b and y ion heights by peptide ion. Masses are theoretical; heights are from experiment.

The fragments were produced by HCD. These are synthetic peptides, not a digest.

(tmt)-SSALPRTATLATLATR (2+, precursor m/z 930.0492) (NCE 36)
<peaks>
[175.119, 100] (y1)
[276.167, 8] (y2)
[317.202, 25] (b1)
[404.234, 25] (b2)
[475.271, 83] (b3)
[588.355, 83] (b4)
[614.367, 8] (b10^2+)
[632.373, 8] (y6)
[636.375, 33] (y12^2+)
[649.885, 17] (b11^2+)
[700.409, 50] (b12^2+)
[728.436, 8] (y14^2+)
[756.951, 42] (b13^2+)
[771.952, 8] (y15^2+)
[792.470, 58] (b14^2+)
[842.993, 33] (b15^2+)
[846.504, 8] (y8)
[917.541, 8] (y9)
[1018.589, 17] (y10)
</peaks>

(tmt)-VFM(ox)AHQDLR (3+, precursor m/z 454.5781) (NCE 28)
<peaks>
[175.119, 8] (y1)
[288.203, 100] (y2)
[329.239, 4] (b1)
[334.677, 15] (y5^2+)
[403.230, 11] (y3)
[416.223, 12] (b5^2+)
[476.307, 13] (b2)
[480.252, 7] (b6^2+)
[517.248, 2] (y8^2+)
[531.289, 31] (y4)
[537.766, 83] (b7^2+)
[594.308, 2] (b8^2+)
[623.342, 7] (b3)
[668.347, 10] (y5)
[694.380, 9] (b4)
[739.385, 3] (y6)
[831.438, 1] (b5)
</peaks>

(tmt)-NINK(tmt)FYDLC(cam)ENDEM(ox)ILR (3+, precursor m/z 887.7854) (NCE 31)
<peaks>
[175.119, 16] (y1)
[288.203, 3] (y2)
[344.213, 8] (b1)
[401.287, 2] (y3)
[457.297, 5] (b2)
[464.803, 9] (b4^2+)
[538.337, 14] (b5^2+)
[548.323, 4] (y4)
[571.340, 3] (b3)
[619.869, 14] (b6^2+)
[677.382, 100] (b7^2+)
[733.924, 14] (b8^2+)
[813.939, 9] (b9^2+)
[906.435, 4] (y7)
[935.482, 5] (b11^2+)
[992.996, 33] (b12^2+)
[1035.478, 3] (y8)
[1046.008, 1] (y14^2+)
[1057.517, 11] (b13^2+)
[1131.035, 5] (b14^2+)
[1159.572, 2] (y16^2+)
[1195.508, 4] (y9)
[1244.119, 5] (b16^2+)
[1308.592, 12] (y10)
[1423.619, 3] (y11)
[1586.682, 1] (y12)
</peaks>

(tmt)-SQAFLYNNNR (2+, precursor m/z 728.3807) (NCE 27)
<peaks>
[175.119, 61] (y1)
[289.162, 12] (y2)
[317.202, 69] (b1)
[403.205, 12] (y3)
[445.261, 58] (b2)
[516.298, 64] (b3)
[517.248, 10] (y4)
[663.366, 80] (b4)
[680.311, 46] (y5)
[776.450, 100] (b5)
[793.395, 42] (y6)
[939.514, 57] (b6)
[940.464, 53] (y7)
[1011.501, 50] (y8)
[1053.557, 22] (b7)
[1139.559, 38] (y9)
[1167.600, 10] (b8)
[1281.642, 23] (b9)
</peaks>

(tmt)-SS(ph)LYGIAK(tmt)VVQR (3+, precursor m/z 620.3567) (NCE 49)
<peaks>
[175.119, 100] (y1)
[303.178, 16] (y2)
[317.202, 38] (b1)
[402.246, 16] (y3)
[429.790, 3] (y5^2+)
[465.308, 5] (y6^2+)
[484.201, 4] (b2)
[501.314, 15] (y4)
[521.850, 2] (y7^2+)
[550.361, 7] (y8^2+)
[631.893, 6] (y9^2+)
[688.435, 2] (y10^2+)
[760.348, 2] (b4)
[817.369, 2] (b5)
[858.572, 3] (y5)
[929.609, 6] (y6)
[1042.693, 1] (y7)
[1099.715, 9] (y8)
[1262.778, 5] (y9)
</peaks>

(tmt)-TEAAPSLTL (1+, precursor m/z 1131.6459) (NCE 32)
<peaks>
[233.150, 2] (y2)
[331.218, 8] (b1)
[460.260, 30] (b2)
[530.318, 11] (y5)
[531.298, 65] (b3)
[601.356, 3] (y6)
[602.335, 100] (b4)
[699.387, 4] (b5)
[786.419, 16] (b6)
[899.504, 14] (b7)
[1000.551, 8] (b8)
</peaks>

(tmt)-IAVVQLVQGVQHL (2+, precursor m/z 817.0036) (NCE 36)
<peaks>
[132.102, 2] (y1)
[269.161, 94] (y2)
[343.254, 33] (b1)
[397.219, 9] (y3)
[414.291, 39] (b2)
[496.288, 5] (y4)
[513.360, 61] (b3)
[553.309, 16] (y5)
[612.428, 52] (b4)
[681.368, 4] (y6)
[740.487, 100] (b5)
[751.456, 7] (b12^2+)
[780.436, 7] (y7)
[853.571, 85] (b6)
[893.520, 3] (y8)
[952.639, 52] (b7)
[1021.579, 2] (y9)
[1080.698, 18] (b8)
[1120.647, 5] (y10)
[1137.719, 23] (b9)
[1236.788, 15] (b10)
[1290.753, 5] (y12)
[1364.846, 9] (b11)
</peaks>

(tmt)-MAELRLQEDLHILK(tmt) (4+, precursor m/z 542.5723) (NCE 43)
<peaks>
[361.211, 4] (b1)
[370.255, 4] (y4^2+)
[376.276, 34] (y1)
[415.741, 3] (b5^2+)
[432.248, 5] (b2)
[472.283, 1] (b6^2+)
[489.360, 56] (y2)
[536.313, 3] (b7^2+)
[548.832, 1] (y7^2+)
[561.290, 10] (b3)
[600.834, 4] (b8^2+)
[602.444, 22] (y3)
[658.348, 100] (b9^2+)
[674.374, 2] (b4)
[714.890, 14] (b10^2+)
[739.503, 1] (y4)
[783.419, 2] (b11^2+)
[1315.688, 2] (b9)
</peaks>

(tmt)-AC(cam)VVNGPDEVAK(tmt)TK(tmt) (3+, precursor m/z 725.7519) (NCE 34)
<peaks>
[301.207, 44] (b1)
[376.276, 38] (y1)
[417.794, 16] (y3^2+)
[453.313, 31] (y4^2+)
[461.238, 45] (b2)
[477.323, 47] (y2)
[502.847, 45] (y5^2+)
[560.306, 66] (b3)
[567.368, 100] (y6^2+)
[659.375, 60] (b4)
[673.408, 35] (y8^2+)
[701.919, 63] (y9^2+)
[758.940, 58] (y10^2+)
[773.418, 40] (b5)
[808.475, 28] (y11^2+)
[830.439, 24] (b6)
[834.581, 17] (y3)
[849.966, 23] (b12^2+)
[858.009, 10] (y12^2+)
[900.490, 8] (b13^2+)
[905.618, 35] (y4)
[938.024, 25] (y13^2+)
[1004.687, 9] (y5)
[1042.519, 31] (b8)
</peaks>

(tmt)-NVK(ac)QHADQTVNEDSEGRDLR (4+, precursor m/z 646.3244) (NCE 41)
<peaks>
[175.119, 23] (y1)
[288.203, 100] (y2)
[307.197, 5] (b3^2+)
[308.680, 7] (y5^2+)
[344.213, 15] (b1)
[373.201, 1] (y6^2+)
[403.230, 4] (y3)
[416.717, 16] (y7^2+)
[439.756, 14] (b5^2+)
[443.282, 17] (b2)
[474.231, 3] (y8^2+)
[475.274, 6] (b6^2+)
[532.788, 15] (b7^2+)
[595.773, 2] (y10^2+)
[596.817, 5] (b8^2+)
[613.387, 33] (b3)
[616.353, 2] (y5)
[645.308, 1] (y11^2+)
[695.831, 1] (y12^2+)
[741.446, 27] (b4)
[759.861, 3] (y13^2+)
[817.374, 2] (y14^2+)
[832.427, 3] (y7)
[852.893, 3] (y15^2+)
</peaks>

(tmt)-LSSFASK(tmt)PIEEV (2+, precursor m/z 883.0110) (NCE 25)
<peaks>
[590.361, 100] (b7^2+)
[695.429, 50] (b9^2+)
[759.950, 100] (b10^2+)
[824.472, 100] (b11^2+)
</peaks>

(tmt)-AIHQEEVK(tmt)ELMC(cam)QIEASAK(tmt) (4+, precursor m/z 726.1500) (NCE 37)
<peaks>
[267.676, 4] (y3^2+)
[276.179, 8] (b3^2+)
[301.207, 13] (b1)
[340.208, 29] (b4^2+)
[376.276, 72] (y1)
[404.729, 31] (b5^2+)
[414.291, 27] (b2)
[447.313, 52] (y2)
[465.278, 25] (b8^3+)
[469.251, 42] (b6^2+)
[508.293, 100] (b9^3+)
[518.785, 12] (b7^2+)
[534.345, 87] (y3)
[545.987, 78] (b10^3+)
[551.350, 40] (b3)
[589.667, 34] (b11^3+)
[605.382, 93] (y4)
[643.011, 17] (b12^3+)
[655.702, 11] (y13^3+)
[679.409, 4] (b4)
[685.697, 20] (b13^3+)
[697.414, 23] (b8^2+)
[723.392, 2] (b14^3+)
[734.425, 89] (y5)
[761.935, 39] (b9^2+)
[818.477, 42] (b10^2+)
[847.509, 19] (y6)
[883.997, 33] (b11^2+)
[937.494, 5] (b6)
[964.013, 14] (b12^2+)
[975.567, 2] (y7)
[983.049, 3] (y13^2+)
[1028.042, 15] (b13^2+)
[1036.562, 2] (b7)
[1135.598, 2] (y8)
</peaks>